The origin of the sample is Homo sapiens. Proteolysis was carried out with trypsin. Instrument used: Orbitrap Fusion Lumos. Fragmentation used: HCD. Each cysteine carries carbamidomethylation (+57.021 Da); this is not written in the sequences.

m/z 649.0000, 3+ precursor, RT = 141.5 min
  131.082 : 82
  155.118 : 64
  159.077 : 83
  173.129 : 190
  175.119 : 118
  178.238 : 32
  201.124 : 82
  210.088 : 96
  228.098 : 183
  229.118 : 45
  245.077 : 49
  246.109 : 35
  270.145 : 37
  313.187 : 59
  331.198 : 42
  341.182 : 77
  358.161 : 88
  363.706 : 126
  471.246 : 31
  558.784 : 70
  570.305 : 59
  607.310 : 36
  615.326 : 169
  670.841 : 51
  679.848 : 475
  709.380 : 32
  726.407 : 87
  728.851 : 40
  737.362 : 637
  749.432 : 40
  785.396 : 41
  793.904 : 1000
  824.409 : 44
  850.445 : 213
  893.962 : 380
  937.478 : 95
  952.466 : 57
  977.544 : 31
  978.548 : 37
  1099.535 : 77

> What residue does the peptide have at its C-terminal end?
Arginine (R)

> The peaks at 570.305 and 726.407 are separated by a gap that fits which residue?
Observed 156.102, residue mass 156.101, matched to arginine (R).

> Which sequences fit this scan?
ASSIIDELFQDRFFTR
Conf.: firm

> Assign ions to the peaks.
[(175.119, "y1"), (570.305, "y4"), (726.407, "y5"), (363.706, "y5++"), (558.784, "y8++"), (615.326, "y9++"), (679.848, "y10++"), (737.362, "y11++"), (793.904, "y12++"), (850.445, "y13++"), (893.962, "y14++"), (937.478, "y15++"), (159.077, "b2"), (246.109, "b3"), (709.380, "y5-NH3"), (824.409, "y6-NH3"), (952.466, "y7-NH3"), (1099.535, "y8-NH3"), (670.841, "y10-H2O++"), (728.851, "y11-NH3++"), (785.396, "y12-NH3++"), (228.098, "b3-H2O"), (341.182, "b4-H2O"), (131.082, "a2"), (173.129, "internal SI-CO"), (201.124, "internal SI"), (229.118, "internal ID"), (245.077, "internal DE"), (358.161, "internal IDE"), (471.246, "internal IIDE")]

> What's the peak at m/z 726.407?
m/z 726.407 represents y5, namely the last 5 residues (RFFTR), charge 1+.